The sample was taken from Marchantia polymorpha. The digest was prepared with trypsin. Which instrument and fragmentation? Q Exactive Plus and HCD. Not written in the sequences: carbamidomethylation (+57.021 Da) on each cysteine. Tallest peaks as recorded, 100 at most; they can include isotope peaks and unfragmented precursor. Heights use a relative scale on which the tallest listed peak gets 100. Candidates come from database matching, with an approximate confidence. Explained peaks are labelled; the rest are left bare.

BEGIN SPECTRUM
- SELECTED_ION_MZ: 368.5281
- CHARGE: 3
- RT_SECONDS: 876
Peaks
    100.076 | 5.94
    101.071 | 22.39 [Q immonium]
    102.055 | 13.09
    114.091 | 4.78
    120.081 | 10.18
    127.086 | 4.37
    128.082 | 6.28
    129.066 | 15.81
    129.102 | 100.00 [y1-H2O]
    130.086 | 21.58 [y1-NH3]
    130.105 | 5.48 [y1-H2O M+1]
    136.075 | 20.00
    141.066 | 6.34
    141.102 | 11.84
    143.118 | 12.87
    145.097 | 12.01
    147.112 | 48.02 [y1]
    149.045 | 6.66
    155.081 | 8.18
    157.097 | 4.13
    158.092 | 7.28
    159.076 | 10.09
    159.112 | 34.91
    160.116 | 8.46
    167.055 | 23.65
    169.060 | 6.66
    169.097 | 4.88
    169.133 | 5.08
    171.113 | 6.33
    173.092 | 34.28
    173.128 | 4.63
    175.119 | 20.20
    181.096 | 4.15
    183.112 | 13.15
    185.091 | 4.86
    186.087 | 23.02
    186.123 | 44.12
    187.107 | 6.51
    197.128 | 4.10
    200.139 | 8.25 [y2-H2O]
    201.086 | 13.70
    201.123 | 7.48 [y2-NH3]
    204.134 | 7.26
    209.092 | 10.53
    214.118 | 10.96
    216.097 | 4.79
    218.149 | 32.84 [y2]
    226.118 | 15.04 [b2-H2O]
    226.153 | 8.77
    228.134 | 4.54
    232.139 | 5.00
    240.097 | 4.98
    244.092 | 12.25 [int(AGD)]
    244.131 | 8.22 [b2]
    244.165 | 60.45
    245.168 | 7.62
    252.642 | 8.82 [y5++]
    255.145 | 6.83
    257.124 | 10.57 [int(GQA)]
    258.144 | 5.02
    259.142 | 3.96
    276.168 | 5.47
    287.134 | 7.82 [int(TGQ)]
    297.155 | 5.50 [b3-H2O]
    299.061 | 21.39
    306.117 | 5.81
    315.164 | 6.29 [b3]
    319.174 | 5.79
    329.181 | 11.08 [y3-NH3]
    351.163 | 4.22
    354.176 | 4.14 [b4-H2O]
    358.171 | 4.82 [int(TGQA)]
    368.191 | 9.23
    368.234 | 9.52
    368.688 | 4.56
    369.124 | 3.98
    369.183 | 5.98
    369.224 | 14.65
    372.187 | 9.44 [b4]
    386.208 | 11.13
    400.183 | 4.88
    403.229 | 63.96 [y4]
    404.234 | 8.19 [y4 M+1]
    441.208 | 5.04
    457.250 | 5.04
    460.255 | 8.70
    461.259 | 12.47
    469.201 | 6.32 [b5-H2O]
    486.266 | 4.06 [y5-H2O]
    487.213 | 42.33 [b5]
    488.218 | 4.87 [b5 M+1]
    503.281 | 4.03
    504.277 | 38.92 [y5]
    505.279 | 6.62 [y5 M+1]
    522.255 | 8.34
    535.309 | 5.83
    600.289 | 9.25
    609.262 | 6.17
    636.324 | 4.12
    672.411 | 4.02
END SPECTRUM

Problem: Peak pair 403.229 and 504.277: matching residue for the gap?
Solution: The gap equals 101.048 and corresponds to threonine (T), which has a residue mass of 101.048.

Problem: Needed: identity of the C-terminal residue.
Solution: K, lysine.

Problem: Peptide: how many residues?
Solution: Length: 11 residues.

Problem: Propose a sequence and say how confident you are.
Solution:
* DKAGDLTGQAK, firm

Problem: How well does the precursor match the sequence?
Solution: By calculation the m/z is 368.5279, which means an error of +0.6 ppm.

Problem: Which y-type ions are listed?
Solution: y1, y2, y4 and y5.